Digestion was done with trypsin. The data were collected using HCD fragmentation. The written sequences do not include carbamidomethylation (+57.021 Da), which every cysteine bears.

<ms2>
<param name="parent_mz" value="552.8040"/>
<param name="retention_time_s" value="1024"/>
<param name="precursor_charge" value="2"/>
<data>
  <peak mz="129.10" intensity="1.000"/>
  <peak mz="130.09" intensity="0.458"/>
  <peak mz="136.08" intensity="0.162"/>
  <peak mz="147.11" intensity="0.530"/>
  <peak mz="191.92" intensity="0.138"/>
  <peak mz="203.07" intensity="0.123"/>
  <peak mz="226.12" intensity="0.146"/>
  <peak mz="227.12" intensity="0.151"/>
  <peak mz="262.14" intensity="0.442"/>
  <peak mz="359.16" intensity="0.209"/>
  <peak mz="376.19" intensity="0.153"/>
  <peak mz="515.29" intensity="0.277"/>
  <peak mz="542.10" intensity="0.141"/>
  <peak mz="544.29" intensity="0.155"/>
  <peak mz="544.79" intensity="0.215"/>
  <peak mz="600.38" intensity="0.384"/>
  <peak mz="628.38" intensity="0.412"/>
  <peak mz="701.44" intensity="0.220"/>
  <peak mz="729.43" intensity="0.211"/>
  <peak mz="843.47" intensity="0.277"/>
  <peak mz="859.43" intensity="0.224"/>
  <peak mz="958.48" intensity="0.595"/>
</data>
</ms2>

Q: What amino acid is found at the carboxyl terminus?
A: That is lysine (K).

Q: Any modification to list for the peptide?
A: No.

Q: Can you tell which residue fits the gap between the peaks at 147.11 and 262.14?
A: The step is 115.03; aspartate (D) has residue mass 115.03 and matches it.

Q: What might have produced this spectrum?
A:
- SRGITITNDK (0.99)

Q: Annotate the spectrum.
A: y1-18 at 129.10; y1-17 at 130.09; y1 at 147.11; b2-17 at 227.12; y2 at 262.14; y3-17 at 359.16; y3 at 376.19; b5 at 515.29; precursor-17^2 at 544.29; a6 at 600.38; b6 at 628.38; b7 at 729.43; b8 at 843.47; b9 at 958.48

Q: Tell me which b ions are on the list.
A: b5, b6, b7, b8 and b9.

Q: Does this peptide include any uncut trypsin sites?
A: The count is 1, after R2.

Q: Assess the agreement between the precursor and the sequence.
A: Error in ppm: 0.0 (calculated m/z 552.8040).

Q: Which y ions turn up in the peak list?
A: y1, y2 and y3.